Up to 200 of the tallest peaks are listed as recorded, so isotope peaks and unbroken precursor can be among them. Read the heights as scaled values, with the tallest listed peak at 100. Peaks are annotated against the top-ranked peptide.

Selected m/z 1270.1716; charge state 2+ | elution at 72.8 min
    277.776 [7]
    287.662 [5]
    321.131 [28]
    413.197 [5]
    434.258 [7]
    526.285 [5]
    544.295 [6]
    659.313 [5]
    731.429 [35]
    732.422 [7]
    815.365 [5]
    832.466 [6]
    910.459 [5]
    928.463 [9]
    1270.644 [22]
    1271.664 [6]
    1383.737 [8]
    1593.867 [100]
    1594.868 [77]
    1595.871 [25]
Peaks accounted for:
ion	m/z
y(4)	434.26
y(7)	731.43
y(8)	832.47
y(13)	1383.74
y(15)	1593.87
b(5)	544.30
b(6)	659.31
b(4)-H2O	413.20
b(5)-H2O	526.29
b(9)-H2O	928.46
y(15) M+1	1594.87
y(15) M+2	1595.87
Leading candidate: TTIDIDTSVPIISSYTTPTVSLSK
How sure: strong, 90%
Modifications: none
Formula: C112H187N25O41
Error: -1.2 ppm
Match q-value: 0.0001
Species: Saccharomyces cerevisiae
Measured neutral mass: 2538.329 Da
Stretches of unproven order: T1-I5, T7-V9, P10-I11, I12-T16, P18-V20, S21-K24

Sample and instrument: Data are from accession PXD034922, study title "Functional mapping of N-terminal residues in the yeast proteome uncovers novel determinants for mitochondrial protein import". Taxon: Saccharomyces cerevisiae. Recorded for this sample: strain: BY4741; material: cells; genotype: NAT3-protein A tagged; treatment: bait Nat3p (NatB); extract: IgG affinity purification of translating ribosomes (sel-TRAP). Enzyme: trypsin. For these measurements the instrument was Q Exactive and fragmentation was done by HCD.